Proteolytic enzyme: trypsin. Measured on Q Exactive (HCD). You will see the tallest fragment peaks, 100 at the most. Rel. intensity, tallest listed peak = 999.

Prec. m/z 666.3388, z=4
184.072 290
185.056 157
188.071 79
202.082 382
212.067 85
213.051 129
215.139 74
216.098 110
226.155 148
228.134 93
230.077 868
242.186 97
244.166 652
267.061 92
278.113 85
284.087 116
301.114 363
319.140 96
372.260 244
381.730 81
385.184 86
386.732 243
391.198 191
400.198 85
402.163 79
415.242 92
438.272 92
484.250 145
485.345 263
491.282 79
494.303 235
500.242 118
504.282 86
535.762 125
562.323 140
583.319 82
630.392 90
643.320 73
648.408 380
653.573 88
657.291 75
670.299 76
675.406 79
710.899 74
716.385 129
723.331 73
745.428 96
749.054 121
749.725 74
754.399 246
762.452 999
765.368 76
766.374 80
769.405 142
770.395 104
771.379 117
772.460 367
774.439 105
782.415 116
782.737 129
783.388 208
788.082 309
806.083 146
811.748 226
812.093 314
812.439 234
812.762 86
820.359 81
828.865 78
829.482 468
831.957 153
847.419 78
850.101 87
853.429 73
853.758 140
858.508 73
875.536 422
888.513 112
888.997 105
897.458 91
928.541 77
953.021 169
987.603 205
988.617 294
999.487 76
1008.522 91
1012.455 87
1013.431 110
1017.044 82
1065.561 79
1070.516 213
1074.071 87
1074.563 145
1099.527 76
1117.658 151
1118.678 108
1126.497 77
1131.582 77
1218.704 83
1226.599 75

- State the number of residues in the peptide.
  It has 23 residues.

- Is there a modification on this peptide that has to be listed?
  No, none.

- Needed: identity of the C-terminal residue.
  Lysine (K)

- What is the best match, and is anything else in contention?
    NDATNNQELDKNSTELLNYLKPK: 99%

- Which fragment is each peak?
  202.082	a2+
212.067	b2-H2O+
213.051	b2-NH3+
216.098	int TN
226.155	y2-H2O+
228.134	int LN
230.077	b2+
242.186	int LK
244.166	y2+
278.113	int NY
284.087	b3-NH3+
301.114	b3+
372.260	y3+
381.730	y6++
391.198	int LNY
402.163	b4+
438.272	y7++
485.345	y4+
504.282	int LLNY
648.408	y5+
670.299	b12-H2O++
716.385	y18+++
745.428	y6-NH3+
754.399	y19+++
762.452	y6+
774.439	y13++
788.082	y20+++
828.865	b15-H2O++
831.957	y14++
850.101	y22+++
858.508	y7-NH3+
875.536	y7+
953.021	y16++
988.617	y8+
1017.044	y17++
1065.561	y18-NH3++
1074.071	y18++
1117.658	y9+
1218.704	y10+

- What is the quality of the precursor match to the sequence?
  The calculated m/z is 666.3384, so the error is +0.6 ppm.

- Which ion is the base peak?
  The peak at m/z 762.452 belongs to y6+, i.e. the last 6 residues (NYLKPK), charge 1+.